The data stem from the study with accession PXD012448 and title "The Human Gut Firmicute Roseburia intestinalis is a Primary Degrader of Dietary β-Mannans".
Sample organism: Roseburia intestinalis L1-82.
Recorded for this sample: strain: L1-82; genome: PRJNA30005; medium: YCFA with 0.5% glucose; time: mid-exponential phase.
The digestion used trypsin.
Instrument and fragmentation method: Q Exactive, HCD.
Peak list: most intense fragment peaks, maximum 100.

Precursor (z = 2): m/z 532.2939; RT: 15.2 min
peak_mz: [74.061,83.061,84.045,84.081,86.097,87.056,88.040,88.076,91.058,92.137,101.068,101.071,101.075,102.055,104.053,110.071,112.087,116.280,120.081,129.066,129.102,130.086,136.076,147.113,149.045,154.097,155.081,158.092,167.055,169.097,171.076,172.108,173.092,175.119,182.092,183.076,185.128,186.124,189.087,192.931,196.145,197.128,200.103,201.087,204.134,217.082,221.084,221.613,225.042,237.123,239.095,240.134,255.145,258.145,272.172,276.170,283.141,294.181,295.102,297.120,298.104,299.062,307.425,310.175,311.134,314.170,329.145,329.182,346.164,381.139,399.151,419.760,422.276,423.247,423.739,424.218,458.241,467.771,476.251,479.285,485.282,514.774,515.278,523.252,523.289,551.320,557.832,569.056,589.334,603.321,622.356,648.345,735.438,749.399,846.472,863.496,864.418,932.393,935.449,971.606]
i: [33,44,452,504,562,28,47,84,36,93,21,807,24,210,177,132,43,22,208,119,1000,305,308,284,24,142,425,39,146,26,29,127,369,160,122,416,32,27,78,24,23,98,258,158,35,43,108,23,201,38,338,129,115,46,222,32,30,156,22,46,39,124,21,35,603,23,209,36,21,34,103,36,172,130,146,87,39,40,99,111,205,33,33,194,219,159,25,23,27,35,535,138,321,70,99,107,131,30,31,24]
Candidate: EAQLAEKFK
Assignment confidence: 99%
PTMs: none; Calculated mass: 1062.5710 Da; Error: +2.1 ppm; Share of listed intensity explained: 59%; Cleavages seen: 8 of 8; Source protein: Glucose-6-phosphate isomerase (pgi, C7GBK3); Location: 92-100; Species: Roseburia intestinalis; Precursor neutral mass: 1062.573 Da
Peak identities: y1 = 147.113, y2 = 294.181, y3 = 422.276, y4 = 551.320, y5 = 622.356, y6 = 735.438, y7 = 863.496, y8 2+ = 467.771, b2 = 201.087, b3 = 329.145, y1-H2O = 129.102, y1-NH3 = 130.086, y2-H2O = 276.170, y7-NH3 = 846.472, y7-H2O 2+ = 423.247, y7-NH3 2+ = 423.739, b2-H2O = 183.076, b3-H2O = 311.134, b4-H2O = 424.218, a1 = 102.055, a2 = 173.092, precursor-H2O 2+ = 523.289, LAE internal = 314.170, AEK internal = 329.182, AEKF internal = 476.251, E-H2O immonium = 84.045, K-NH3 immonium = 84.081, L/I immonium = 86.097, Q immonium = 101.071, F immonium = 120.081